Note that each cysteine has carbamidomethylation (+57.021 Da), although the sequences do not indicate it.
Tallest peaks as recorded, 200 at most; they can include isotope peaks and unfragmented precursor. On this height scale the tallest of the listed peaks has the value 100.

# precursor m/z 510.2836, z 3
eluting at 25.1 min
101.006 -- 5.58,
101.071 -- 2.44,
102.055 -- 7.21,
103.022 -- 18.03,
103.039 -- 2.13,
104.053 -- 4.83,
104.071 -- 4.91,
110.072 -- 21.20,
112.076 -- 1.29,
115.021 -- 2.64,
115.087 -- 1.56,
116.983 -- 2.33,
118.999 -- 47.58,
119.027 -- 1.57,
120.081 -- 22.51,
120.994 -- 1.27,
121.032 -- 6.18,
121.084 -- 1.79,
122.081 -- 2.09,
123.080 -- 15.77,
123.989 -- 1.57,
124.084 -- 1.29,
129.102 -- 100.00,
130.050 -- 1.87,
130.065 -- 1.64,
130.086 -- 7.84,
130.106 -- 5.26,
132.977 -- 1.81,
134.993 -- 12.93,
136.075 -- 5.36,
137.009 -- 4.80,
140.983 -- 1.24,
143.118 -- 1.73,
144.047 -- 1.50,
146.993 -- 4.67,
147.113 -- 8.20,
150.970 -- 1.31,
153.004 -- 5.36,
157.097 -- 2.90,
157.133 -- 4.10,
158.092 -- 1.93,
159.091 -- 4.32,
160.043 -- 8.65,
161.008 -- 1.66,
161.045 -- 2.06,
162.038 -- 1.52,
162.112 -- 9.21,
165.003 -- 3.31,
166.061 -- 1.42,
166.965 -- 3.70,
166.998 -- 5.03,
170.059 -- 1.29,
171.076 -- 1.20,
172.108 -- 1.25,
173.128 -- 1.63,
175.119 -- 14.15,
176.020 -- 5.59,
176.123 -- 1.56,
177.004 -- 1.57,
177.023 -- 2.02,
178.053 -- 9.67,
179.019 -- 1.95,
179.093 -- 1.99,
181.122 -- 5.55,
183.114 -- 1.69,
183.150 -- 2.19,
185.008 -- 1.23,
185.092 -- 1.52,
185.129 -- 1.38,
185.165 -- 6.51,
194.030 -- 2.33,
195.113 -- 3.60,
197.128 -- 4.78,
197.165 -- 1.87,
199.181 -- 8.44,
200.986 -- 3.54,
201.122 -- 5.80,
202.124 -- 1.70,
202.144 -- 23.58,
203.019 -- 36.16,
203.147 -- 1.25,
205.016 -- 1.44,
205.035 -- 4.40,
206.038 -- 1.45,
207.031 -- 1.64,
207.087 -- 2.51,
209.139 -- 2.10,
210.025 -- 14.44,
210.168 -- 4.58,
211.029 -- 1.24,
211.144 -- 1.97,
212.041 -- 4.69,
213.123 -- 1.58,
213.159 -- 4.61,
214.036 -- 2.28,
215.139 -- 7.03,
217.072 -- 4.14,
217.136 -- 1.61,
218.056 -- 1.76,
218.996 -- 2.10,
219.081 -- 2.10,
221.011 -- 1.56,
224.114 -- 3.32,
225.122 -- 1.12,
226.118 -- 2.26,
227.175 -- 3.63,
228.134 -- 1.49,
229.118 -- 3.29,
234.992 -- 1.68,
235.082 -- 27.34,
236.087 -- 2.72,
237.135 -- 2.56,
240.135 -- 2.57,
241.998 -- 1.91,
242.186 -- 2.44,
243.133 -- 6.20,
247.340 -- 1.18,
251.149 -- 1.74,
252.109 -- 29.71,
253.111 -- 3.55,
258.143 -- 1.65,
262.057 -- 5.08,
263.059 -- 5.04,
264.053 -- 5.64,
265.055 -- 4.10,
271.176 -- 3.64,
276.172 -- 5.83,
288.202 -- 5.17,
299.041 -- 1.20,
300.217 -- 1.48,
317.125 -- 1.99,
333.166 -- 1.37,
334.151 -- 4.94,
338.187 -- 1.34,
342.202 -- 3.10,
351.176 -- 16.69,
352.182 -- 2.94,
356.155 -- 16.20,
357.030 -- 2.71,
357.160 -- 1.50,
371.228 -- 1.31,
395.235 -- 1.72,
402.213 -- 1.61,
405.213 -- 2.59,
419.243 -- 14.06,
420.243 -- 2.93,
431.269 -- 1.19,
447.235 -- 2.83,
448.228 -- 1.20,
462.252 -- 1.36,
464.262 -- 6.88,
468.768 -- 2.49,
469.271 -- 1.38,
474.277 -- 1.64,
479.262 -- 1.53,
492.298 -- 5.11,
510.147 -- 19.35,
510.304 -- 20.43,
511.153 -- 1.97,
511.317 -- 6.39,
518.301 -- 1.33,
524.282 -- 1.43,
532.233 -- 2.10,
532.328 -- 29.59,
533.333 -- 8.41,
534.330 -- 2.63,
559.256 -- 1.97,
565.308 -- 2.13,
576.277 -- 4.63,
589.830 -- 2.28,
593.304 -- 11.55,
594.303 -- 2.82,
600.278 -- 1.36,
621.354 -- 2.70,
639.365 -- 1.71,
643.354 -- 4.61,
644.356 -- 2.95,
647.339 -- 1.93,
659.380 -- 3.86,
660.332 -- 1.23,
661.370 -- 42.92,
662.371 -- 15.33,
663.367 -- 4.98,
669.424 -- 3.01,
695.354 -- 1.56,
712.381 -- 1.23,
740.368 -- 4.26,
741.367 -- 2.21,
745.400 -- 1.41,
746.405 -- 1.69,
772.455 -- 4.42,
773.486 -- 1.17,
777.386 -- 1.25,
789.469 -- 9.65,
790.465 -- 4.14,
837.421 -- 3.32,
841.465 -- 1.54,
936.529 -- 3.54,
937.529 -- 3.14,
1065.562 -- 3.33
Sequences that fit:
1. NHVLEFKEIMLR	very strong
Elemental formula: C69H113N19O18S
Monoisotopic mass: 1527.8232 Da
Explained intensity: 34%
Bond coverage: 10 of 11
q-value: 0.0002
Measured neutral mass: 1527.829 Da
Peak assignments:
E immonium	102.055
M immonium	104.053
H immonium	110.072
F immonium	120.081
F immonium 13C	121.084
y1-NH3	158.092
y1	175.119
y1 13C	176.123
a2	224.114
b2-NH3	235.082
b2-NH3 13C	236.087
b2	252.109
b2 13C	253.111
y2-NH3	271.176
y2	288.202
b3-H2O	333.166
b3-NH3	334.151
int(VLE)	342.202
b3	351.176
b3 13C	352.182
int(KEI)	371.228
y6++	395.235
y3-NH3	402.213
int(EFK)	405.213
y3	419.243
y3 13C	420.243
b4-NH3	447.235
b4	464.262
y7++	468.768
y7++ 13C	469.271
int(HVLE)	479.262
y8-H2O++	524.282
y4	532.328
y4 13C	533.333
a5	565.308
b5-NH3	576.277
y9++	589.830
b5	593.304
b5 13C	594.303
y10++	639.365
y5-H2O	643.354
y5-H2O 13C	644.356
y5	661.370
y5 13C	662.371
a6	712.381
b6	740.368
b6 13C	741.367
y6	789.469
y7	936.529
y7 13C	937.529
y8	1065.562

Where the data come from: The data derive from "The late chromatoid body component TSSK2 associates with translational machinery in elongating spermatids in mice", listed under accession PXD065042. The sample under study is from Mus musculus. The study asks what the late chromatoid body does in elongating mouse spermatids, by identifying proteins that interact with its marker kinase TSSK2. TSSK2 complexes were immunoprecipitated from adult mouse testis lysate in two replicates and compared with a control mouse IgG immunoprecipitation by LC-MS/MS. Sample details: strain: C57BL/6; material: testis lysate; treatment: anti-TSSK2 immunoprecipitation; extract: co-immunoprecipitation on Protein G beads. Proteins were subjected to digestion with trypsin. Spectra from Q Exactive HF, fragmentation method HCD.